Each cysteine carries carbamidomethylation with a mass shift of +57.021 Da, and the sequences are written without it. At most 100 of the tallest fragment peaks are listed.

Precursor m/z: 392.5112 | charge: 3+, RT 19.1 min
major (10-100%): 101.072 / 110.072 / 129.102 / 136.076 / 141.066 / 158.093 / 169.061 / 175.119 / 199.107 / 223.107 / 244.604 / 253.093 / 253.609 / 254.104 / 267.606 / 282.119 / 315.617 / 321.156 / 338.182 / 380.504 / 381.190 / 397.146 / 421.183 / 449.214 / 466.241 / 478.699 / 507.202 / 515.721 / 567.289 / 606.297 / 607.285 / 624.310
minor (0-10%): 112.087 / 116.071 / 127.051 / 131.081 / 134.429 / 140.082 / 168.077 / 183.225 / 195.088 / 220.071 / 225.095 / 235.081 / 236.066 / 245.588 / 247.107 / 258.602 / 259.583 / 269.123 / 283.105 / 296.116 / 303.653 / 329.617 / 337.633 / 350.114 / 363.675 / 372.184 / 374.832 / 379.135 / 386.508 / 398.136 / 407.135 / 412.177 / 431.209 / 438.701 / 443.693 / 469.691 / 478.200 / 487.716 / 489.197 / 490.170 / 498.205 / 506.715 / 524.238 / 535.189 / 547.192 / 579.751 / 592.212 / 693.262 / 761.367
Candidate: QGNDHGTQYR - very strong, 99%
Monoisotopic mass: 1174.5115 Da
Error: +0.2 ppm
Backbone bonds with an ion: 8 of 9
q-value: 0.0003
Protein match: Mitochondrial peptide methionine sulfoxide reductase (MSRA, Q9UJ68)
Protein positions: 149-158
Protein's organism: Homo sapiens
Neutral mass: 1174.512 Da
Fragment assignments: a1 101.072 | immonium H 110.072 | immonium R-NH3 112.087 | immonium Y 136.076 | a2 158.093 | b2-H2O 168.077 | b2-NH3 169.061 | y1 175.119 | internal HG 195.088 | internal DH 253.093 | b5-H2O++ 267.606 | b3-H2O 282.119 | b3-NH3 283.105 | b6-H2O++ 296.116 | y5-H2O++ 303.653 | y2-NH3 321.156 | y2 338.182 | y6-H2O++ 372.184 | y6++ 381.190 | precursor-H2O+++ 386.508 | b4-H2O 397.146 | y7++ 438.701 | y3-NH3 449.214 | y3 466.241 | y9-NH3++ 515.721 | y9++ 524.238 | b5-NH3 535.189 | y4 567.289 | b6-NH3 592.212 | y5-H2O 606.297 | y5-NH3 607.285 | y5 624.310 | b7-NH3 693.262 | y6 761.367

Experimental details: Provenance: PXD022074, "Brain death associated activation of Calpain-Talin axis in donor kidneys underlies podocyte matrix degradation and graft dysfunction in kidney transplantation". The sample derives from Homo sapiens. Sample details: run type: fraction series; material: kidney cortex biopsy, pooled; fraction: gel slice 19. The sample was digested using trypsin. The mass spectrometer was Q Exactive HF.